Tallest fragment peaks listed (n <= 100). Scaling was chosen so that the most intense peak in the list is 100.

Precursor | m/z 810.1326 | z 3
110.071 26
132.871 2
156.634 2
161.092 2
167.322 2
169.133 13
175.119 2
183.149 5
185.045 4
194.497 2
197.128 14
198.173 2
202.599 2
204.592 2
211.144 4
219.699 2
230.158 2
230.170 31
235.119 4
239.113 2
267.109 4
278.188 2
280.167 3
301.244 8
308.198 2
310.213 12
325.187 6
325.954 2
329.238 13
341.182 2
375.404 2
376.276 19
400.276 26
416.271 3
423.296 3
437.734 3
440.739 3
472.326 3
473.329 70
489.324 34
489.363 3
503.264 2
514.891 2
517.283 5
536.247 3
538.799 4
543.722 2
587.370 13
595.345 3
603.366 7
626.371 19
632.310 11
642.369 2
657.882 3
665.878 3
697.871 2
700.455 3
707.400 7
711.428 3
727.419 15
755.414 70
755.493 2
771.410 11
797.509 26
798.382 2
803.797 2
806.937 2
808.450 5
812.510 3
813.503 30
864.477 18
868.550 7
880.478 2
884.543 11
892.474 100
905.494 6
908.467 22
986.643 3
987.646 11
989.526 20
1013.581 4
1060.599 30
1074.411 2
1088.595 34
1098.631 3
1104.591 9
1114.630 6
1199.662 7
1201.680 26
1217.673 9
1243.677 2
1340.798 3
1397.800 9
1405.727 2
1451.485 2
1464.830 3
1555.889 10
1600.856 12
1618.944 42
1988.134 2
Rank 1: [TMT6plex]-VAPEEHPVLLTEAP[Oxidation]LNPK[TMT6plex]
Estimated confidence: 90%
Mods: a TMT 6/10/11-plex tag on the N-terminus, oxidation on P14 and a TMT 6/10/11-plex tag on K18; Molecular formula: C105[13C]8H184N24[15N]2O32; Backbone bonds with an ion: 16 of 17; Precursor neutral mass: 2427.376 Da; Order taken from the database: P3-E4
Fragment matches: {"892.474": "b6", "473.329": "y2", "755.414": "b5", "1088.595": "b8", "230.170": "tag ion", "813.503": "y5", "1060.599": "a8", "1201.680": "b9", "400.276": "b2", "110.071": "imm. H", "989.526": "b7", "376.276": "y1", "626.371": "b4", "864.477": "a6", "727.419": "a5", "197.128": "PV internal", "587.370": "y3", "329.238": "b1", "169.133": "PV-CO internal", "310.213": "PVL internal", "884.543": "y6", "1397.800": "b11-H2O", "301.244": "a1", "1114.630": "y8", "325.187": "LNP internal", "808.450": "b13²⁺", "235.119": "HP internal", "267.109": "EH internal", "1013.581": "y7", "657.882": "b10²⁺", "423.296": "PVLL internal", "700.455": "y4", "437.734": "b6-H2O²⁺", "1340.798": "y10", "711.428": "y11-H2O²⁺", "341.182": "P[Oxidation]LN internal", "239.113": "EH-CO internal"}

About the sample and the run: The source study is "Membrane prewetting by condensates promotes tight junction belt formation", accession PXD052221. The sample comes from Canis lupus familiaris. Sample conditions: strain: MDCK-II. Proteolytic enzyme: trypsin. Data were collected on Orbitrap Fusion Lumos.